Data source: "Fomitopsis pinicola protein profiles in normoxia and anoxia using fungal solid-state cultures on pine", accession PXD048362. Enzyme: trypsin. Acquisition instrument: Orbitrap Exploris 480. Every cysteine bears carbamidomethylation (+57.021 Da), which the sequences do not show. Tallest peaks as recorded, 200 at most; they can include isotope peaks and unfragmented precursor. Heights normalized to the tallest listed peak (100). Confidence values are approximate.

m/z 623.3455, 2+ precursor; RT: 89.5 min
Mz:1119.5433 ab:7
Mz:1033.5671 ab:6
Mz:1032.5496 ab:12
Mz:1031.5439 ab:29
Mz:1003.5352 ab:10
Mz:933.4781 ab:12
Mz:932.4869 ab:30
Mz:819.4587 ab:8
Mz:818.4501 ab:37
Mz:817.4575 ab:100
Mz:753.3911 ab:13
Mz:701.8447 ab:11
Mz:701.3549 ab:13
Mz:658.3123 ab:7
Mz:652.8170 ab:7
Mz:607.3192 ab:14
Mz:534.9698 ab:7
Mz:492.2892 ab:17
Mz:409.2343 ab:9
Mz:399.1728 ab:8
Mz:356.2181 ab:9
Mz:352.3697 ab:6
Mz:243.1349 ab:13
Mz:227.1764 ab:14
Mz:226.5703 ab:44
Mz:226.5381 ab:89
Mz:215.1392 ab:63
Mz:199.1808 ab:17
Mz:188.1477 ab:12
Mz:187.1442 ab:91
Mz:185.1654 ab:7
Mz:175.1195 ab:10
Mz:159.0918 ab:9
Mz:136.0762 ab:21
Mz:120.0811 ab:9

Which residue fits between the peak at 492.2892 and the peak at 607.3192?
Measured gap 115.0300 versus residue mass 115.0269: a match to aspartate (D).

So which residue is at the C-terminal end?
Arginine, R.

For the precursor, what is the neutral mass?
1244.676 Da. Working: subtract the proton mass 1.00728 from the m/z, then multiply by 2.

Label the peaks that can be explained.
817.4575 = y7 | 187.1442 = a2 | 215.1392 = b2 | 932.4869 = y8 | 1031.5439 = y9 | 492.2892 = y4 | 607.3192 = y5 | 1032.5496 = y9 M+1 | 188.1477 = a2 M+1 | 175.1195 = y1 | 120.0811 = imm F | 409.2343 = y7 2+

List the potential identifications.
{"TLVDPLDAFVR": "99%"}

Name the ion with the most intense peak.
The identity of the m/z 817.4575 peak is y7: the last 7 residues (PLDAFVR), charge 1+.

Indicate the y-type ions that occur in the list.
y1, y4, y5, y7, y8 and y9.

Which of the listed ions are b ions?
b2.